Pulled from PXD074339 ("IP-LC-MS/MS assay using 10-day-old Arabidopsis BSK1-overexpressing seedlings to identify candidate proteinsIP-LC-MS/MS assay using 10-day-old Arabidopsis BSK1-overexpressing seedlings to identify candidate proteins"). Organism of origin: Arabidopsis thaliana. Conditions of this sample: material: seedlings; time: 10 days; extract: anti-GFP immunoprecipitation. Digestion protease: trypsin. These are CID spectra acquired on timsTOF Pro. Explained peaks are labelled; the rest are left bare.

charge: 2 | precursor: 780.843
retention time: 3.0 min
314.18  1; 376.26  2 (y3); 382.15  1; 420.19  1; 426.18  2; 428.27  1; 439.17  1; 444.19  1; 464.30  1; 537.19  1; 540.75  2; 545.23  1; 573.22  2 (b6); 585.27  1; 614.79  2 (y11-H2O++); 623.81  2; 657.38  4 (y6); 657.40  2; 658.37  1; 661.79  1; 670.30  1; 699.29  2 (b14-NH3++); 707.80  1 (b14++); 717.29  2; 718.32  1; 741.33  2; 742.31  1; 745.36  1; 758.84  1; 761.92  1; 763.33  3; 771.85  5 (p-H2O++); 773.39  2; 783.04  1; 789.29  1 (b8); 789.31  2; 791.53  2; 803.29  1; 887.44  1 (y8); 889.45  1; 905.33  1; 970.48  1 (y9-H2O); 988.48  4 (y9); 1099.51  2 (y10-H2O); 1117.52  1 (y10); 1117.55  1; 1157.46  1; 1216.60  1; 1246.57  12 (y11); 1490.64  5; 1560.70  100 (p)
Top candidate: AGGEEETDDGHSTKK (fairly confident, 90%)
Mods: none | Chemical formula: C61H97N19O29 | Matched intensity: 71% | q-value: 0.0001 | Observed mass: 1559.671 Da | Order not shown by the fragments: A1-E4, G10-S12, T13-K14